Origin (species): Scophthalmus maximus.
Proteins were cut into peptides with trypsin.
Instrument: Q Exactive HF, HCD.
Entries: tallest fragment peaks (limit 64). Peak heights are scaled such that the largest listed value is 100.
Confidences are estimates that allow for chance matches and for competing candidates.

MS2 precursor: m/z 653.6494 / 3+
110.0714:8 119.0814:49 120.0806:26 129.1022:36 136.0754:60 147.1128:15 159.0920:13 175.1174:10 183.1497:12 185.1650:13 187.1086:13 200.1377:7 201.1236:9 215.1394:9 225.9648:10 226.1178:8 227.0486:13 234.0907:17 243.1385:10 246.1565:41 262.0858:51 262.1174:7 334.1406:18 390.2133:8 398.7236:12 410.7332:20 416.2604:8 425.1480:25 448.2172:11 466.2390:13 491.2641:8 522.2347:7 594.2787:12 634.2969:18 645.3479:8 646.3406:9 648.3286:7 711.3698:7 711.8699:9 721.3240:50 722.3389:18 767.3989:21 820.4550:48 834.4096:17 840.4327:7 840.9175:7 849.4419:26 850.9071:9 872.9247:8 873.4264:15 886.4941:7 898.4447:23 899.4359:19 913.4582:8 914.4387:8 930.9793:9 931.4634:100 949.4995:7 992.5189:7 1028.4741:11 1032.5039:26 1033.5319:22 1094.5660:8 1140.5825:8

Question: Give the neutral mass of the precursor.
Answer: 1957.926 Da; that is (m/z − 1.00728) times 3.

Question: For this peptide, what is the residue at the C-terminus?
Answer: It is arginine (R).

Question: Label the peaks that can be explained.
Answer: 120.0806 imm. F, 136.0754 imm. Y, 159.0920 imm. W, 175.1174 y1, 201.1236 internal LS, 234.0907 a2, 246.1565 y2, 262.0858 b2, 262.1174 internal FN, 390.2133 internal FNK, 425.1480 b3, 448.2172 y4, 466.2390 y8++, 491.2641 internal FNKT, 634.2969 y5, 711.3698 y12++, 711.8699 y12++ 13C, 721.3240 y6, 834.4096 y7, 840.4327 y14-H2O++, 840.9175 y14-NH3++, 849.4419 y14++, 913.4582 y8-H2O, 914.4387 y8-NH3, 931.4634 y8, 1028.4741 b8, 1032.5039 y9

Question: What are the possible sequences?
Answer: TC[Carbamidomethyl]YLFNKTPLSWSDAR (confidence 0.90)

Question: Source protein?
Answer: C-type lectin domain-containing protein (F2P81_017992, A0A6A4S713), residues 408 to 423; the same sequence is also encoded elsewhere (other genes: 2).

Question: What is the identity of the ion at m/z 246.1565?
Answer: The peak at m/z 246.1565 belongs to y2, i.e. the last 2 residues (AR), charge 1+.